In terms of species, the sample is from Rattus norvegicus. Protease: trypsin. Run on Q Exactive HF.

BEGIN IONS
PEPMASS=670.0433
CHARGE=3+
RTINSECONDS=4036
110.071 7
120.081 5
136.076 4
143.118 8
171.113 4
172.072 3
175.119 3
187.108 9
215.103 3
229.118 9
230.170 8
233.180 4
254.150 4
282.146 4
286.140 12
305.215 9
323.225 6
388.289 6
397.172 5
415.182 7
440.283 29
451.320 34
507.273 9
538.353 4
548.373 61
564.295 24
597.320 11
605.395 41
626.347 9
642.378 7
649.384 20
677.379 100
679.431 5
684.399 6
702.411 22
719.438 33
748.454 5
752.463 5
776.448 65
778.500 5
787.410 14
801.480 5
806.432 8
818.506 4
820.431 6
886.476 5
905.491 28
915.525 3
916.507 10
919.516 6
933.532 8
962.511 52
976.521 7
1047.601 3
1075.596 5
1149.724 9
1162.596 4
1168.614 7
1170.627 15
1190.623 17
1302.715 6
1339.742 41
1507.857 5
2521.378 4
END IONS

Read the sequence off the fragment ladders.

The precursor has m/z 670.0433 and charge 3+, which gives a neutral mass of 2007.108 Da.

From a start of water plus a proton (19.018), the y ions read from the C-terminal end:
y1 451.320: +432.302 = K(+304.21)
y2 548.373: +97.053 = P
y3 605.395: +57.022 = G
y4 719.438: +114.043 = N
y5 818.506: +99.068 = V
y6 933.532: +115.026 = D
End of the y ladder to MH+: 1074.58 = a gap of unknown composition

Reading the b ions from the N-terminus, with a proton (1.007) as the start:
b2 507.273: +506.266 = maybe A + M, or D + S, after taking off the terminal +304.21; order not shown
b3 564.295: +57.022 = G
b4 677.379: +113.084 = L/I
b5 776.448: +99.069 = V
b6 905.491: +129.043 = E
b7 962.511: +57.020 = G
b8 1075.596: +113.085 = L/I
b9 1190.623: +115.027 = D

Putting the steps together: [506.266]GLVEGLDVNGPK[TMTpro]. This is not a full sequence. L stands for leucine or isoleucine, which have the same mass.

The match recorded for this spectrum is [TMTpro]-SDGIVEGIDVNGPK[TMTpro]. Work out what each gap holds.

[TMTpro]-SD weighs 506.266, for the gap of 506.266.
The peptide's calculated mass is 2007.113 Da.

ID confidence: very high, 99%
Assignments:
mz,ion
677.38,b4
776.45,b5
548.37,y2
962.51,b7
605.40,y3
451.32,y1
719.44,y4
905.49,b6
564.30,b3
702.41,y4-NH3
649.38,a4
1190.62,b9
286.14,internal-DGI
916.51,y6-NH3
229.12,internal-VE
507.27,b2
187.11,internal-DV-CO
305.22,intact tag
933.53,y6
143.12,internal-GI-CO
415.18,internal-EGID
1075.60,b8
801.48,y5-NH3
748.45,a5
171.11,internal-GI
818.51,y5
915.53,y6-H2O
215.10,internal-DV
172.07,internal-NG
1047.60,a8